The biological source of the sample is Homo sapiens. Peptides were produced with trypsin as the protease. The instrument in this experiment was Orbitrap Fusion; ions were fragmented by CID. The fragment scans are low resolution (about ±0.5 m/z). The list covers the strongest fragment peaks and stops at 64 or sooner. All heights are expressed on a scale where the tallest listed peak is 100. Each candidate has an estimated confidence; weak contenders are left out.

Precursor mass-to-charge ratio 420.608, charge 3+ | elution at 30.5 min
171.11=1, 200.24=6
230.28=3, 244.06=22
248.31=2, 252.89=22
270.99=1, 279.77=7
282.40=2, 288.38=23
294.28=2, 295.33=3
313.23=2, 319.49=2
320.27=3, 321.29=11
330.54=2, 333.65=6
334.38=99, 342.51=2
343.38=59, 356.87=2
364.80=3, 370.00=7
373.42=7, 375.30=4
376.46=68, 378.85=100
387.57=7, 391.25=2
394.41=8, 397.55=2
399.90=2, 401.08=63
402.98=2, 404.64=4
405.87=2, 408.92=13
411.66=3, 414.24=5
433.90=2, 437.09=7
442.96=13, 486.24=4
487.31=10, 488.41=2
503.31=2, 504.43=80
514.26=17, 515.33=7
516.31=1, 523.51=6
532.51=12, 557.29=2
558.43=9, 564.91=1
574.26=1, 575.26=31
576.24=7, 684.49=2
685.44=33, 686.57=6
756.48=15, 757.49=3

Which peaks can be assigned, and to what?
y1 = 376.46, y2 = 504.43, y2²⁺ = 252.89, y3 = 575.26, y3²⁺ = 288.38, y4²⁺ = 373.42, b2 = 414.24, b4 = 685.44, b4²⁺ = 343.38, b5 = 756.48, b5²⁺ = 378.85, b6²⁺ = 442.96, y3-NH3 = 558.43, b4-H2O²⁺ = 334.38, a3 or y2-NH3 = 487.31, y3+i = 576.24, b4+i = 686.57, b5+i = 757.49

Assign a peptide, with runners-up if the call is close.
(+229.16)-AITK(+42.01)AQK(+229.16)
Certainty: probable, 95%

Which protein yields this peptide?
Histone H2B type 1-B (H2BC3, P33778), residues 18 to 24.

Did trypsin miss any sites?
Zero.

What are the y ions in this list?
y1, y2, y3 and y4.

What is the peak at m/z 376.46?
m/z 376.46 is due to y1, that is, the last residue (K), charge 1+.